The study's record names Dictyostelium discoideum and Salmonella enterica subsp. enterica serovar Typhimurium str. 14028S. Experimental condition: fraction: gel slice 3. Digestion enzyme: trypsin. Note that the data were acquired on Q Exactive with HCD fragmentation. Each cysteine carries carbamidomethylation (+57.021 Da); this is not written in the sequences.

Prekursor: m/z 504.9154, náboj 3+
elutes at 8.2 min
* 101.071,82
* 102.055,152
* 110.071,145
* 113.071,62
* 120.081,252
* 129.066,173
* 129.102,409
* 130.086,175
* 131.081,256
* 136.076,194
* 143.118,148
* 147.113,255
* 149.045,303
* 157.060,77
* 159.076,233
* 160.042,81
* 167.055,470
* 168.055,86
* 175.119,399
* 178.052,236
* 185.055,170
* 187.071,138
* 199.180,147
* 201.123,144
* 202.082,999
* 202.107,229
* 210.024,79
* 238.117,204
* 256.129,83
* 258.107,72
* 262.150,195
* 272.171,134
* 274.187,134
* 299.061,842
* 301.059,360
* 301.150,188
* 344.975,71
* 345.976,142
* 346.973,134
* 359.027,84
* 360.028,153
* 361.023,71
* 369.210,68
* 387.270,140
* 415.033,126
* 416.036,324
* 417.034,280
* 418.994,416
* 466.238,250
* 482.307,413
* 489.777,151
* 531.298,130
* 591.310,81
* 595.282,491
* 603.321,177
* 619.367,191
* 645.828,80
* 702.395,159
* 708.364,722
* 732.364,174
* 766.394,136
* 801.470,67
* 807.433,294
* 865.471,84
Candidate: ASDNM[+15.9949]IVM[+15.9949]HPLPR, probability 99%
Mass error: +1.3 ppm
Share of listed intensity explained: 16%
Backbone bonds with an ion: 8 of 12
Protein match: Multifunctional protein pyr1-3 (pyr1-3, P20054)
Species: Dictyostelium discoideum
Observed mass: 1511.724 Da
Residues the ladder does not order: A1-S2, D3-M5, P10-L11
Peak labels:
* 110.071 = H immonium
* 131.081 = a2
* 159.076 = b2
* 175.119 = y1
* 272.171 = y2
* 482.307 = y4
* 489.777 = y8^2
* 619.367 = y5
* 766.394 = y6
* 801.470 = y7-64
* 865.471 = y7